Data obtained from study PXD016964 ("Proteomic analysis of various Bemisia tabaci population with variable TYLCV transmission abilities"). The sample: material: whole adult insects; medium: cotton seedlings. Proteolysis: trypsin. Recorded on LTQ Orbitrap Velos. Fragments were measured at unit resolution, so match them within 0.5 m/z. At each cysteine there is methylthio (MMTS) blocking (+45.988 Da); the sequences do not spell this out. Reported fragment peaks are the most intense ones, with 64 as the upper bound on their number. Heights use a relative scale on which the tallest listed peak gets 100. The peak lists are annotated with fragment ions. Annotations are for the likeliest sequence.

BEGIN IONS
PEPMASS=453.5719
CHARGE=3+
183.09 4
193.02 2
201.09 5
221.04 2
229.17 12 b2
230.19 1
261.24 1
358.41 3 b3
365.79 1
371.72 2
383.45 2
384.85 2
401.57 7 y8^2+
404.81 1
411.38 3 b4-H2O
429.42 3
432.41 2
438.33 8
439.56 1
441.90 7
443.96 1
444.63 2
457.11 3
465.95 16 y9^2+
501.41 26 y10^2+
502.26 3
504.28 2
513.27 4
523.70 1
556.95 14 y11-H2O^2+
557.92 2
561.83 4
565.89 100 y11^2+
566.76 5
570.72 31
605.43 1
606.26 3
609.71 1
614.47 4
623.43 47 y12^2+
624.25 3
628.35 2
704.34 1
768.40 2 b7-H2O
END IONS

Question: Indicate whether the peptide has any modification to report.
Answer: No, nothing to report.

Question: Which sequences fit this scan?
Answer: LDEAENNALKGGK
Certainty: probable, 90%

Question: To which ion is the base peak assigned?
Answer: What appears at m/z 565.89 is y11^2+, namely the last 11 residues (EAENNALKGGK), charge 2+.

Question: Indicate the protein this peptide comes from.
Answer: Myosin heavy chain, muscle (BEMITA_LOCUS1370, A0A9P0A0Z4), residues 1799 to 1811.

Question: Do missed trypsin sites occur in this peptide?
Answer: Yes, 1; the enzyme did not cut after K10.

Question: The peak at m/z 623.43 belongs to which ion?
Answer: Ion: y12^2+. m/z: 623.43. Corresponds to the last 12 residues (DEAENNALKGGK), charge 2+.